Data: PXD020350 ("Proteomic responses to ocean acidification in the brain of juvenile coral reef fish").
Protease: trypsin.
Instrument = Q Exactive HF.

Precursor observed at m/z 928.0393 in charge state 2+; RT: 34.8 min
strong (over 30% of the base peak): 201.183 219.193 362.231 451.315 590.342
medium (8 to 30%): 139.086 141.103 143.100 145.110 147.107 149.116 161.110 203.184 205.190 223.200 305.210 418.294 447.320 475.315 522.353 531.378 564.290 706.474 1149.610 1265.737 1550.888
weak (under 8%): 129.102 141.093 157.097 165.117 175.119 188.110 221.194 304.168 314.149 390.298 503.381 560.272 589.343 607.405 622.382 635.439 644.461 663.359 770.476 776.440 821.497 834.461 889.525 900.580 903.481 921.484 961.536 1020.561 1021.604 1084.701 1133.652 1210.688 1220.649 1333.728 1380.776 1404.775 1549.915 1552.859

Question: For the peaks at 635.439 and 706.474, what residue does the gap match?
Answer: Taking the difference yields 71.035, in agreement with alanine (A), residue mass 71.037.

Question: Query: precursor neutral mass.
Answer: Subtract 1.00728 from the m/z and multiply the result by 2: 1854.064 Da.

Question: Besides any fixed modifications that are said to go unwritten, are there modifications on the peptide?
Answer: Yes, this peptide carries an iTRAQ 8-plex tag on the N-terminus and an iTRAQ 8-plex tag on K12.

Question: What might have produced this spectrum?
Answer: [+304.2054]-GIDPFSLDALAK[+304.2054] 99%

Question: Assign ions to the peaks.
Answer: 451.315 is y1, 522.353 is y2, 635.439 is y3, 706.474 is y4, 821.497 is y5, 1021.604 is y7, 1265.737 is y9, 1380.776 is y10, 362.231 is b1, 475.315 is b2, 590.342 is b3, 834.461 is b5, 921.484 is b6, 1149.610 is b8, 1220.649 is b9, 1333.728 is b10, 1404.775 is b11, 903.481 is b6-H2O, 447.320 is a2, 560.272 is internal PFSLD, 305.210 is tag ion
Likely also present: [+304.2054]-GSDVIIMLVGNK[+304.2054] (2+), giving 564.290 is b3, 622.382 is y3, 663.359 is b4, 776.440 is b5, 889.525 is b6, 1020.561 is b7, 1133.652 is b8